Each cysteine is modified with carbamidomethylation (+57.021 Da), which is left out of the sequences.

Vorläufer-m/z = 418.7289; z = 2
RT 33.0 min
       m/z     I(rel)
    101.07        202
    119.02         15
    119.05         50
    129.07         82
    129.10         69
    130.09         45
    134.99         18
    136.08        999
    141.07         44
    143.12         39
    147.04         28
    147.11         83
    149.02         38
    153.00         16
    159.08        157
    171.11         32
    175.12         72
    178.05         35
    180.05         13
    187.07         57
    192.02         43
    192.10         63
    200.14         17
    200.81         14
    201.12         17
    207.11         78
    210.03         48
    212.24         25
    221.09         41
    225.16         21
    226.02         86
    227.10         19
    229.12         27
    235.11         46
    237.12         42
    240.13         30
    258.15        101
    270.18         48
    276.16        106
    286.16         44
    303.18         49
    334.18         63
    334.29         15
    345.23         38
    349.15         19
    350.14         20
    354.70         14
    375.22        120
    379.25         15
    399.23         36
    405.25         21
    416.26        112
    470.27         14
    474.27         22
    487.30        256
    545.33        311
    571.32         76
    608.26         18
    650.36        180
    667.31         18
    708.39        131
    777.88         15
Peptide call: GAYGIVEK, confident
Modified residues: none
Formula: C38H61N9O12
Theoretical neutral mass: 835.4440 Da
Precursor mass error: -0.9 ppm
Matched intensity: 58%
Bond coverage: 6 of 7
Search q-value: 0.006
Measured neutral mass: 835.443 Da
Peak assignments:
| m/z | ion |
|---|---|
| 101.07 | a(2) |
| 129.07 | b(2) |
| 129.10 | y(1)-H2O |
| 130.09 | y(1)-NH3 |
| 136.08 | immonium Y |
| 143.12 | internal GI-CO |
| 147.11 | y(1) |
| 171.11 | internal GI |
| 201.12 | internal VE-CO |
| 207.11 | internal AY-CO |
| 221.09 | internal YG |
| 229.12 | internal VE |
| 235.11 | internal AY |
| 258.15 | y(2)-H2O |
| 270.18 | internal GIV |
| 276.16 | y(2) |
| 334.18 | internal YGI |
| 349.15 | b(4) |
| 354.70 | y(6)^2 |
| 375.22 | y(3) |
| 545.33 | y(5) |
| 708.39 | y(6) |

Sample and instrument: enzyme=trypsin. The instrument in this experiment was Q Exactive; ions were fragmented by HCD.